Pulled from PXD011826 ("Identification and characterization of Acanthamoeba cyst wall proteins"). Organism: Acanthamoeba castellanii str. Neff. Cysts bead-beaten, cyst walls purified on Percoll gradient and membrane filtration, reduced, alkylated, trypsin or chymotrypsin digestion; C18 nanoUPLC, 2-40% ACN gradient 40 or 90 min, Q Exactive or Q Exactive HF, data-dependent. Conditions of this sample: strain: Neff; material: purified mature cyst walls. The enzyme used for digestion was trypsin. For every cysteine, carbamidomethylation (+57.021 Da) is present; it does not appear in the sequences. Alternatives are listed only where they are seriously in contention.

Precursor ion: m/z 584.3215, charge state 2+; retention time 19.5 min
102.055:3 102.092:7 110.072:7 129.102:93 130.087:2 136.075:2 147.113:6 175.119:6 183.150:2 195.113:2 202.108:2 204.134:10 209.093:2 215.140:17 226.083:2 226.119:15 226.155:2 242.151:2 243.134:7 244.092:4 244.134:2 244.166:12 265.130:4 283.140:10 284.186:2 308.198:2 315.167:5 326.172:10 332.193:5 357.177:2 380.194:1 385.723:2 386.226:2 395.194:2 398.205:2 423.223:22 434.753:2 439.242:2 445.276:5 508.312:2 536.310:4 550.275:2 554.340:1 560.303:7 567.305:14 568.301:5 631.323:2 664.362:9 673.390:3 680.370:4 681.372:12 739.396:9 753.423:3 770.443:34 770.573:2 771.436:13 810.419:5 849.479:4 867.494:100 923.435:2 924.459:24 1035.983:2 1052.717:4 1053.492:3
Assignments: 129.10 -> y1-H2O; 130.09 -> y1-NH3; 147.11 -> y1; 204.13 -> y2; 283.14 -> b3-H2O; 308.20 -> internal-PPL; 315.17 -> y3-NH3; 326.17 -> internal-PLD; 332.19 -> y3; 357.18 -> internal-DLQ; 380.19 -> b4-H2O; 385.72 -> y7²⁺; 398.21 -> b4; 423.22 -> internal-PPLD; 445.28 -> y4; 536.31 -> internal-PPLDL; 560.30 -> y5; 664.36 -> internal-PPLDLQ; 673.39 -> y6; 753.42 -> y7-NH3; 770.44 -> y7; 849.48 -> y8-H2O; 867.49 -> y8
Candidate sequences:
1. GDKPPLDLQGK	0.99
PTMs: none
Molecular formula: C51H86N14O17
Theoretical neutral mass: 1166.6295 Da
Mass error: -0.9 ppm
Matched intensity: 61%
Bonds covered: 8 of 10
Protein: Phosphoribosyltransferase (ACA1_162000, L8GYJ4)
Species: Acanthamoeba castellanii
Observed mass: 1166.628 Da
Order not shown by the fragments: G1-K3